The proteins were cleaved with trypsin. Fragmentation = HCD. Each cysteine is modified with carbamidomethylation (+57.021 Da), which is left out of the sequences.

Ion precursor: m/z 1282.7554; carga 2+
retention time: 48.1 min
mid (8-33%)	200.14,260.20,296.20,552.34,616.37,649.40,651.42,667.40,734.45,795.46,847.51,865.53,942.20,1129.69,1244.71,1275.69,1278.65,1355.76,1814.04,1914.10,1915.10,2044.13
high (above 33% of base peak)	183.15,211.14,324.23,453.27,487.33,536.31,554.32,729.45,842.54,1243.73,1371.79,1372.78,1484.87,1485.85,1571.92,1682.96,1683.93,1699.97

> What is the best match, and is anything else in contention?
VVPLLETIQSLQNSSIILENLLK
Match probability: 99%

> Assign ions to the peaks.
{"y2 +LK": 260.20, "y4 +NL": 487.33, "y5 +E": 616.37, "y6 +L": 729.45, "y7 +I": 842.54, "y10 +SSI": 1129.69, "y11 +N": 1243.73, "y12 +Q": 1371.79, "y13 +L": 1484.87, "y14 +S": 1571.92, "y15 +Q": 1699.97, "y17 +TI": 1914.10, "b3 +VVP": 296.20, "b6 +LLE": 651.42, "y15-NH3": 1682.96, "b7-H2O": 734.45, "int PL-CO": 183.15, "int PL": 211.14, "int PLL": 324.23, "int PLLET": 554.32, "int PLLETI": 667.40, "y17 isotope": 1915.10}

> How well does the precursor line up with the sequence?
Compared with the calculated m/z (1282.7491), the error amounts to +4.9 ppm.

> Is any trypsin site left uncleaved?
The peptide contains none.